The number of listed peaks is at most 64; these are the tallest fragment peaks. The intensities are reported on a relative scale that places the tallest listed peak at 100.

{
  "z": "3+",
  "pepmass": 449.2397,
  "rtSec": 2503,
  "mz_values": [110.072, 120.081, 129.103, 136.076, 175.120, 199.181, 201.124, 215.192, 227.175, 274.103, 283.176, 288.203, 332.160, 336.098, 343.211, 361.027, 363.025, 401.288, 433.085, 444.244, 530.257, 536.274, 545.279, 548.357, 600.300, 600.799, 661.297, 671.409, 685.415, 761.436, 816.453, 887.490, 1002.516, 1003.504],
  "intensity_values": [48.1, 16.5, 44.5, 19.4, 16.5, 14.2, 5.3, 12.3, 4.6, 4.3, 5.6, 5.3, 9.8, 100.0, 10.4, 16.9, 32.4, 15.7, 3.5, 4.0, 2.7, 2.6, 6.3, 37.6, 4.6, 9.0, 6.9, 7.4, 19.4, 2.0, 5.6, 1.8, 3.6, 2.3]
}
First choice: KQSDAMHFLLR, high
Modifications: none
Calculated monoisotopic mass: 1344.6972 Da
Precursor mass error: +0.0 ppm
Bond coverage: 9 of 10
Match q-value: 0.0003
Species: Plasmodium falciparum
Ion assignments:
* 110.072 = imm. H
* 120.081 = imm. F
* 175.120 = y(1)
* 199.181 = internal LL-CO
* 227.175 = internal LL
* 274.103 = internal SDA
* 288.203 = y(2)
* 343.211 = y(5)^2
* 401.288 = y(3)
* 444.244 = y(7)^2
* 530.257 = b(5)
* 536.274 = y(9)-H2O^2
* 545.279 = y(9)^2
* 548.357 = y(4)
* 600.300 = y(10)-H2O^2
* 600.799 = y(10)-NH3^2
* 661.297 = b(6)
* 685.415 = y(5)
* 816.453 = y(6)
* 887.490 = y(7)
* 1002.516 = y(8)

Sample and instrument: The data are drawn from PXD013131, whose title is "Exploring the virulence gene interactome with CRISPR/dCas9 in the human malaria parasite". Sample from Plasmodium falciparum 3D7. The sample: strain: 3D7. The protease used was trypsin. The mass spectrometer used was Q Exactive HF-X, with HCD as the fragmentation method.